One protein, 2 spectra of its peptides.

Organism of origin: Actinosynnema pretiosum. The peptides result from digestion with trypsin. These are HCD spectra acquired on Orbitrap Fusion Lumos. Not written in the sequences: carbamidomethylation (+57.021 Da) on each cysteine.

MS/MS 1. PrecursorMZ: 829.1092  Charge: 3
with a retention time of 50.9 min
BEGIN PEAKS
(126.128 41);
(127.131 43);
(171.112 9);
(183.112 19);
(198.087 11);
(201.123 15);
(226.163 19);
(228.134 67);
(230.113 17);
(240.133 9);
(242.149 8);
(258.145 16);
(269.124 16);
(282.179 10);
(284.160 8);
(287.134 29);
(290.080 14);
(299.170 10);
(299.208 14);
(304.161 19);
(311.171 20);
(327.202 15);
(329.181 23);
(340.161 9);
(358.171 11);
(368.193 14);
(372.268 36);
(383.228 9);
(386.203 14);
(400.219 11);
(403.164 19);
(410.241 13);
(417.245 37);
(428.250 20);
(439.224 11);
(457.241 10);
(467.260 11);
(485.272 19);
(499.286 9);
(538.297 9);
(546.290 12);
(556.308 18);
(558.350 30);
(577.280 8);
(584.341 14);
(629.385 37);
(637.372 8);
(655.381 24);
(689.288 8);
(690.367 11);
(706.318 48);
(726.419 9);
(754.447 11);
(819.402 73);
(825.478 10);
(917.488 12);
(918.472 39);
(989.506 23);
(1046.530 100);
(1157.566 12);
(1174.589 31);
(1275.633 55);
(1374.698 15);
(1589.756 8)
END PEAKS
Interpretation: AGVVTGVAVAAGSAVTQGAVLCELRE
Probability correct: 0.99
Other possibilities: none found
Ions assigned: 1046.530 is y9, 819.402 is y6, 228.134 is b3, 1275.633 is y11, 706.318 is y5, 918.472 is y7, 417.245 is y3, 1174.589 is y10, 287.134 is y2-NH3, 655.381 is b8, 329.181 is int VTQ, 989.506 is y8, 428.250 is b5, 311.171 is int VTQ-H2O, 304.161 is y2, 485.272 is b6, 183.112 is int VT-H2O, 403.164 is int LCE, 230.113 is int TQ, 258.145 is int VTG, 201.123 is int VT, 1374.698 is y12, 327.202 is b4, 386.203 is int VTQG, 290.080 is int CE, 584.341 is b7, 299.208 is a4, 410.241 is b5-H2O, 1157.566 is y10-NH3, 546.290 is y4, 358.171 is int TQGA, 467.260 is b6-H2O, 754.447 is b9, 400.219 is y3-NH3, 825.478 is b10, 299.170 is int VAAG, 171.112 is int VA, 240.133 is int VTG-H2O, 637.372 is b8-H2O, 689.288 is y5-NH3, 242.149 is int AVA

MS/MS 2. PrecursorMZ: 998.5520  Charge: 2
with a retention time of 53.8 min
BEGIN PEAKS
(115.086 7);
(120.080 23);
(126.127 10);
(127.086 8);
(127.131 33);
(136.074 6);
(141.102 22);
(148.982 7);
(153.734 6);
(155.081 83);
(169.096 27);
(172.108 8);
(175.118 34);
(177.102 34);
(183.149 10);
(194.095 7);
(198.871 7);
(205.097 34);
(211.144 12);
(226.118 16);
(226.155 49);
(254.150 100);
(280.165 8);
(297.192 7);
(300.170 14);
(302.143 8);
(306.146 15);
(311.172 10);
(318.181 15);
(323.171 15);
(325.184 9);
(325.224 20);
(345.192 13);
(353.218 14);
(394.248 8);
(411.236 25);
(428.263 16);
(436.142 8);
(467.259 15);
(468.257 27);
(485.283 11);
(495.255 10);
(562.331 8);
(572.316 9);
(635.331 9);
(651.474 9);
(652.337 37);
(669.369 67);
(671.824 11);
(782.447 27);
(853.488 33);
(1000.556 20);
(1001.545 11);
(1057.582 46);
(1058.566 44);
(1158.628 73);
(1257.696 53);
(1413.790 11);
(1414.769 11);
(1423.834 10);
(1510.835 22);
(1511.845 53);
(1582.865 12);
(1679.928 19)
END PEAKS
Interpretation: GFLPAPGVVTGFALPSGPGVR
Probability correct: 0.99
Other possibilities: none found
Ions assigned: 254.150 is int PGV, 155.081 is int PG, 1158.628 is y12, 669.369 is y7, 1511.845 is b16, 1257.696 is y13, 1057.582 is y11, 652.337 is y7-NH3, 205.097 is b2, 177.102 is a2, 175.118 is y1, 853.488 is y9, 468.257 is b5-H2O, 782.447 is y8, 169.096 is int PA, 411.236 is y4-NH3, 120.080 is imm. F, 1510.835 is y16, 141.102 is int PA-CO, 1000.556 is y10, 226.118 is int APG, 428.263 is y4, 306.146 is int TGF, 318.181 is b3, 323.171 is int PAPG, 353.218 is int PGVV, 300.170 is b3-H2O, 211.144 is int LP, 1413.790 is y15, 485.283 is y5, 495.255 is int PSGPGV, 183.149 is int LP-CO, 311.172 is int GPGV, 572.316 is y6, 127.086 is int PG-CO

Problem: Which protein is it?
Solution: Biotin-dependent acyl-coenzyme A carboxylase alpha3 subunit (KCV87_23990, A0AA45L456).

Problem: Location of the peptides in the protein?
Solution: GFLPAPGVVTGFALPSGPGVR (347-367), AGVVTGVAVAAGSAVTQGAVLCELRE (563-588).

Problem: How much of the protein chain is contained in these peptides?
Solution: The protein has 588 residues and they cover 47 of them (8%).